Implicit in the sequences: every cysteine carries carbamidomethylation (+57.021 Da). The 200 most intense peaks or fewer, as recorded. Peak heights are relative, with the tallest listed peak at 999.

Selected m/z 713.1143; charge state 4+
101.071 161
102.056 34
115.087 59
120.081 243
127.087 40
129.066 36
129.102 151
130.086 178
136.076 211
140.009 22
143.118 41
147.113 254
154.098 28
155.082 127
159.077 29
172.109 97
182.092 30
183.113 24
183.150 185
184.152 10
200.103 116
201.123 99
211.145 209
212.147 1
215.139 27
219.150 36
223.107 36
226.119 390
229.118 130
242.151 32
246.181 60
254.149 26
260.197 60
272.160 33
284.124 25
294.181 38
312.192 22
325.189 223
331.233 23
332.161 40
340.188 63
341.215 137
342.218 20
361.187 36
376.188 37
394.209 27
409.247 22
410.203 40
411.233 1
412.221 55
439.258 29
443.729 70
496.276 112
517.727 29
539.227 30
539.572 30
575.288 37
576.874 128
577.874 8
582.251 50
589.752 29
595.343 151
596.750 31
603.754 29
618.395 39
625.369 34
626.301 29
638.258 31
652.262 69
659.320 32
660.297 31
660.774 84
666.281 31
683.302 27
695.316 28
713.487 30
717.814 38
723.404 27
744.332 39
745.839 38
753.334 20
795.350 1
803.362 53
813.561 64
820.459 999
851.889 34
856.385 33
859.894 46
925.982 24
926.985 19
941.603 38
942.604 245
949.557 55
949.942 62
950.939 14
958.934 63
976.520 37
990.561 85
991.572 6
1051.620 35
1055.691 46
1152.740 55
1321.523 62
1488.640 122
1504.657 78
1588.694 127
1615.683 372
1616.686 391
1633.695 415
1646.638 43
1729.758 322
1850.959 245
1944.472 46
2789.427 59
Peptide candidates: {"QAIDGDTAQVGPEIAELLGLPQVSYVK plus a calcium ion in place of two protons (+37.947 Da), site not determined": "40%"}
Identified fragments:
  101.071 a1
  102.056 E immonium
  127.087 internal GP-CO
  129.102 y1-H2O
  130.086 y1-NH3
  136.076 Y immonium
  147.113 y1
  155.082 internal GP
  172.109 a2
  182.092 b2-H2O
  183.150 internal LP-CO
  184.152 internal LP-CO M+1
  200.103 b2
  201.123 internal ID-CO
  211.145 internal LP
  212.147 internal LP M+1
  226.119 internal PQ
  229.118 internal ID
  246.181 y2
  254.149 internal VGP
  325.189 internal PQV
  409.247 y3
  410.203 b4-H2O
  412.221 internal PQVS
  496.276 y4
  582.251 b6-H2O
  595.343 y5
  683.302 b7-H2O
  723.404 y6
  820.459 y7
  925.982 y17++
  990.561 y9
  991.572 y9 M+1
  1504.657 b15
  1615.683 b16-H2O
  1616.686 b16-H2O M+1
  1633.695 b16
  1729.758 b17-NH3
  1850.959 y17

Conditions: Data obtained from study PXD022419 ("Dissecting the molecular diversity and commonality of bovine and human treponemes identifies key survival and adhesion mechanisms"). Conditions of this sample: material: cell pellet. Cleaved with trypsin. Run on Q Exactive.